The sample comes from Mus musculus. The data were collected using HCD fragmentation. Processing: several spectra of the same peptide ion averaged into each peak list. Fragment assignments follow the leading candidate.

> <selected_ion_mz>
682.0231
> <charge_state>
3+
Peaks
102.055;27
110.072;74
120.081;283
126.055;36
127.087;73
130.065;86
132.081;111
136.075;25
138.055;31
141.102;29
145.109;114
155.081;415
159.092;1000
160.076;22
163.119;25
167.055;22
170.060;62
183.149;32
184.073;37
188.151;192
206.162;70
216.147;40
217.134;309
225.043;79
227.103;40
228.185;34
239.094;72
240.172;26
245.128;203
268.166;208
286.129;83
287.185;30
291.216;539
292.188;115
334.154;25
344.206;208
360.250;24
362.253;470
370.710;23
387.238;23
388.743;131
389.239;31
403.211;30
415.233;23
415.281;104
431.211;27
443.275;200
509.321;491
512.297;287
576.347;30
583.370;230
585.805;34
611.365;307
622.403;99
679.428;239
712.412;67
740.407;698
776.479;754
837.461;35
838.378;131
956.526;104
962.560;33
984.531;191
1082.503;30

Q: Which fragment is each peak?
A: 159.09 = immonium W, 776.48 = y6, 740.41 = b7-H3PO4, 291.22 = y1, 509.32 = y3, 362.25 = y2, 155.08 = internal PG, 217.13 = internal PF-CO, 611.37 = b6-H3PO4, 512.30 = b5-H3PO4, 120.08 = immonium F, 679.43 = y5, 344.21 = b3, 268.17 = internal PGL, 245.13 = internal PF, 443.28 = b4, 188.15 = a1, 984.53 = b9-H3PO4, 388.74 = y6^2+, 838.38 = b7, 145.11 = whole tag, 415.28 = a4, 622.40 = y4, 127.09 = internal PG-CO, 216.15 = b1, 227.10 = internal EP, 837.46 = b8-H3PO4, 962.56 = y7, 389.24 = y6^2+ isotope, 287.19 = b2, 1082.50 = b9, 431.21 = internal PFW, 102.06 = immonium E, 334.15 = internal FW, 415.23 = internal PGLF

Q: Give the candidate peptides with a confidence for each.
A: (+144.10)-AAGVS(+79.97)VEPFWPGLFAK(+144.10)
Posterior probability: 0.99

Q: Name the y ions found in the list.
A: y1, y2, y3, y4, y5, y6 and y7.

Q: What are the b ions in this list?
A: b1, b2, b3, b4, b7 and b9.

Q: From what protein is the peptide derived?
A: Large ribosomal subunit protein P1 (Rplp1, P47955), residues 34 to 49.

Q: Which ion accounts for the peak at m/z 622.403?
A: m/z 622.403 corresponds to y4, i.e. the last 4 residues (LFAK), charge 1+.